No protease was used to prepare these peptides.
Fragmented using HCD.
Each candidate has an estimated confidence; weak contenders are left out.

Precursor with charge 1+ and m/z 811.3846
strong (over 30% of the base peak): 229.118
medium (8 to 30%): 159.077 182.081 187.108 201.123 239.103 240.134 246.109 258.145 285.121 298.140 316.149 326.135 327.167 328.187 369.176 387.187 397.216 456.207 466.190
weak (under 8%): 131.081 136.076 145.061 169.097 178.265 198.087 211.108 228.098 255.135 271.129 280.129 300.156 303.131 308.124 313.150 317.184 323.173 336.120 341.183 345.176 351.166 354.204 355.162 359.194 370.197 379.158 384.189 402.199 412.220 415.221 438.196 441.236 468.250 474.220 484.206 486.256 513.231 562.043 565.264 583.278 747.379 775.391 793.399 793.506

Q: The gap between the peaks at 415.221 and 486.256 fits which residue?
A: The residue mass of alanine (A) is 71.037, which matches the gap of 71.035.

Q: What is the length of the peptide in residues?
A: Residues: 8.

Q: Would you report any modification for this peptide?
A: No.

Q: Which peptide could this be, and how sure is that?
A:
1. VEVSASGY [0.99]

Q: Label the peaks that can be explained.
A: 131.081 -> internal-SA-CO; 136.076 -> imm Y; 145.061 -> internal-SG; 159.077 -> internal-SA; 169.097 -> internal-VS-H2O; 182.081 -> y1; 187.108 -> internal-VS; 201.123 -> a2; 228.098 -> internal-SAS-H2O; 229.118 -> b2; 239.103 -> y2; 240.134 -> internal-VSA-H2O; 246.109 -> internal-SAS; 258.145 -> internal-VSA; 298.140 -> internal-EVS-H2O; 303.131 -> internal-SASG; 308.124 -> y3-H2O; 316.149 -> internal-EVS; 326.135 -> y3; 328.187 -> b3; 345.176 -> internal-VSAS; 379.158 -> y4-H2O; 387.187 -> internal-EVSA; 415.221 -> b4; 466.190 -> y5-H2O; 468.250 -> b5-H2O; 484.206 -> y5; 486.256 -> b5; 565.264 -> y6-H2O; 583.278 -> y6

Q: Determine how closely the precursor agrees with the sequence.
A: The calculated m/z equals 811.3832; accordingly, the error equals +1.7 ppm.

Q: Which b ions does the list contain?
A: b2, b3, b4 and b5.

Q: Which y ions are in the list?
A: y1, y2, y3, y5 and y6.